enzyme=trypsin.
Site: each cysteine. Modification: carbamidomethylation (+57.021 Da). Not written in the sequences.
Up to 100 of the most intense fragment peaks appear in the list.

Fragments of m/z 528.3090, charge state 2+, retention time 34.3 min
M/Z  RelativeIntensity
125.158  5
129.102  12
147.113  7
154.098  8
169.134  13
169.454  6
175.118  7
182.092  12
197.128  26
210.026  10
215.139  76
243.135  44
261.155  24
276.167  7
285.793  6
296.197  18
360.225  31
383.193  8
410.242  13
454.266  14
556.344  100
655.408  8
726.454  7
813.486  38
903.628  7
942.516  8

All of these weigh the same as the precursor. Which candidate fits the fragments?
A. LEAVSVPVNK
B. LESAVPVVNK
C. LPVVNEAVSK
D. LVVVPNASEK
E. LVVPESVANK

B; LESAVPVVNK.

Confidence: 0.99
Peak labels:
y(1)-H2O+	129.102
y(1)+	147.113
VP-CO internal	169.134
VP internal	197.128
a(2)+	215.139
b(2)+	243.135
y(2)+	261.155
VPV internal	296.197
y(3)+	360.225
b(4)-H2O+	383.193
PVVN internal	410.242
y(5)+	556.344
y(6)+	655.408
y(7)+	726.454
y(8)+	813.486
y(9)+	942.516